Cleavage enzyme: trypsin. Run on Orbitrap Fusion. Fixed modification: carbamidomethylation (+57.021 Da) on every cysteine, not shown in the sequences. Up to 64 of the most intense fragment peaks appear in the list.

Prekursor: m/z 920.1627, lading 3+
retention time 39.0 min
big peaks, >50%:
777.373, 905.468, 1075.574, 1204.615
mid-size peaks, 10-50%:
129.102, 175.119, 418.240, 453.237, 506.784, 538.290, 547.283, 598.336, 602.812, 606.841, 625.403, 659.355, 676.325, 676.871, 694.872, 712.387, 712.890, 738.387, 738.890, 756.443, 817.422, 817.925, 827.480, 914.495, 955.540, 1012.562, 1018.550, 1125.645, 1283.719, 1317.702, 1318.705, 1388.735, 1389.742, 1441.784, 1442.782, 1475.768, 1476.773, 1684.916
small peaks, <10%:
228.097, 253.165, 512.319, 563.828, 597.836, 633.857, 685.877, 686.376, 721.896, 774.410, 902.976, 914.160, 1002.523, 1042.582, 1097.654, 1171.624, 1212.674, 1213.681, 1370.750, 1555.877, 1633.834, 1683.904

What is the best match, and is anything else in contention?
- LRELLMAQGLSASALEGLKTEEGSVR | 99%

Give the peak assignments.
y1+ = 175.119 | b2-NH3+ = 253.165 | y4+ = 418.240 | y8++ = 453.237 | b9++ = 506.784 | b4+ = 512.319 | y10++ = 538.290 | y5+ = 547.283 | b11-H2O++ = 597.836 | b11-H2O++ isotope = 598.336 | y11++ = 602.812 | b11++ = 606.841 | b5+ = 625.403 | y12++ = 659.355 | y6+ = 676.325 | b13-H2O++ = 676.871 | b13++ = 685.877 | b13++ isotope = 686.376 | y13++ = 694.872 | b14-H2O++ = 712.387 | b14-H2O++ isotope = 712.890 | y14++ = 738.387 | y14++ isotope = 738.890 | b6+ = 756.443 | y7+ = 777.373 | y16++ = 817.422 | y16++ isotope = 817.925 | b7+ = 827.480 | y8+ = 905.468 | precursor-H2O+++ = 914.160 | precursor-NH3+++ = 914.495 | b8+ = 955.540 | b9+ = 1012.562 | y9+ = 1018.550 | y10+ = 1075.574 | a10+ = 1097.654 | b10+ = 1125.645 | y23-H2O++ = 1171.624 | y11+ = 1204.615 | b11+ = 1212.674 | b11+ isotope = 1213.681 | b12+ = 1283.719 | y12+ = 1317.702 | y12+ isotope = 1318.705 | b13+ = 1370.750 | y13+ = 1388.735 | y13+ isotope = 1389.742 | b14+ = 1441.784 | b14+ isotope = 1442.782 | y14+ = 1475.768 | y14+ isotope = 1476.773 | y16+ = 1633.834 | b16+ = 1683.904 | b16+ isotope = 1684.916

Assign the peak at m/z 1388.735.
m/z: 1388.735 | Ion: y13+ | Description: the last 13 residues (ALEGLKTEEGSVR), charge 1+

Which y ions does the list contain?
y1, y4, y5, y6, y7, y8, y9, y10, y11, y12, y13, y14 and y16.

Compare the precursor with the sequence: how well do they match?
We calculate m/z 920.1638, so the error is -1.2 ppm.